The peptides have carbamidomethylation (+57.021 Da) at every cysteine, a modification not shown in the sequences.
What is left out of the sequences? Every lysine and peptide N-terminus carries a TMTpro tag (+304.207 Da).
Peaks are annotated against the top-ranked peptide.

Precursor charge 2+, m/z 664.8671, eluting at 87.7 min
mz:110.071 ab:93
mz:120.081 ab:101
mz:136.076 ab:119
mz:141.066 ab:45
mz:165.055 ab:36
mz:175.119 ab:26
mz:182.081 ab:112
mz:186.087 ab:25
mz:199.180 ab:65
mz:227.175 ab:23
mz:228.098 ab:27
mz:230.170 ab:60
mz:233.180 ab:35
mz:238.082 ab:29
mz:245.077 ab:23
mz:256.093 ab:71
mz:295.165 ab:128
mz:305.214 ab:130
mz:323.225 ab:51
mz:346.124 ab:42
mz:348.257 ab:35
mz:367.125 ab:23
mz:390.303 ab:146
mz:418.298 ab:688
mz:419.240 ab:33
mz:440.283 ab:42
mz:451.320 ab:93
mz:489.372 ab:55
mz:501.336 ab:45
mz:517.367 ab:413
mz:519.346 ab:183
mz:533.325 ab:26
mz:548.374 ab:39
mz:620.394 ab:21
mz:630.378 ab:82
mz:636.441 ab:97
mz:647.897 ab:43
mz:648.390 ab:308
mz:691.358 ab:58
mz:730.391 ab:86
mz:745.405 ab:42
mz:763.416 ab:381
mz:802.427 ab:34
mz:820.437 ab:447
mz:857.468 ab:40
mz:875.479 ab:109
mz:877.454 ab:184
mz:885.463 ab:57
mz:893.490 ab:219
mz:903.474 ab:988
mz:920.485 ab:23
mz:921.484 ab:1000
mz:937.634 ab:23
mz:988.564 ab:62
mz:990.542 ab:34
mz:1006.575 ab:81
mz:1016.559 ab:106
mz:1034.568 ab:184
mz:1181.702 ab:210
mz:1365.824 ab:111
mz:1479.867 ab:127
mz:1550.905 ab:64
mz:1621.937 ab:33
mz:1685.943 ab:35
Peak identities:
136.076  imm(Y)
182.081  y1
199.180  LL-CO internal
227.175  LL internal
245.077  ED internal
295.165  y2
305.214  whole tag
346.124  TED internal
390.303  a1
418.298  b1
501.336  b2-H2O
519.346  b2
620.394  a3
630.378  b3-H2O
648.390  b3
745.405  b4-H2O
763.416  b4
802.427  b5-H2O
820.437  b5
893.490  a6
903.474  b6-H2O
921.484  b6
1006.575  a7
1016.559  b7-H2O
1034.568  b7
Possible peptides: {"ITEDGTLLY": 0.99}
Formula: C54[13C]7H98N10[15N]2O20
Monoisotopic mass: 1327.7196 Da
Mass error: +0.0 ppm
Share of listed intensity explained: 67%
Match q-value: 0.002
From protein: Gamma-aminobutyric acid receptor subunit alpha-1 (Gabra1, P62813)
Residues: 147-155
Precursor neutral mass: 1327.720 Da
Cleavage: one end was not made by the enzyme

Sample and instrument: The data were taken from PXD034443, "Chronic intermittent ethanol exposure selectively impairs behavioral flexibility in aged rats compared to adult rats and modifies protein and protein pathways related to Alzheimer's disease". The sample was taken from Rattus norvegicus. Recorded for this sample: material: hippocampus; time: aged (70 weeks old at start); tmt mix: ethanol gavage and water gavage rats; fraction: 18. The peptides come from proteins digested with trypsin. Spectra were acquired on Q Exactive HF.